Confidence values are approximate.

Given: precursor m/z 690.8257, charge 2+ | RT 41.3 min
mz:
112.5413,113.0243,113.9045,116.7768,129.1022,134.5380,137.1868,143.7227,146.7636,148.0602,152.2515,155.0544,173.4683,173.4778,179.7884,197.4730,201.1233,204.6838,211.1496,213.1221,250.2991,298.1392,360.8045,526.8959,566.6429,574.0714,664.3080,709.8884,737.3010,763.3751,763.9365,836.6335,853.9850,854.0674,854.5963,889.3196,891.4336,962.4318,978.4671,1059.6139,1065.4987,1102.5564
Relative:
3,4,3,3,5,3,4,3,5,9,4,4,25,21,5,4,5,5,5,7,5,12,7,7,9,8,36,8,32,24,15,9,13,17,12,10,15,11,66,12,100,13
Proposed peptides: {"DSLSSQVRTQME": 0.99}
Elemental formula: C54H93N17O23S; Precursor mass error: +1.3 ppm; Intensity explained: 49%; Bond coverage: 7 of 11; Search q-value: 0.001; Protein's organism: Homo sapiens; Order taken from the database: D1-L3, R8-Q10
Ion assignments:
y1 148.0602
int SL 201.1233
b3-18 298.1392
y5 664.3080
y6 763.3751
y7 891.4336
y8 978.4671
y9 1065.4987
b10 1102.5564

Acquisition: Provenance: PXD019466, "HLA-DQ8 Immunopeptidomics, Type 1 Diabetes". In terms of species, the sample is from Homo sapiens. Conditions of this sample: material: B lymphoblastoid cells (EBV-transformed), HLA-DQ8 immunopurified peptides; extract: anti-HLA-DQ immunoaffinity, acid elution. No protease step here; the peptides were measured undigested. The mass spectrometer used for acquisition was Orbitrap Fusion.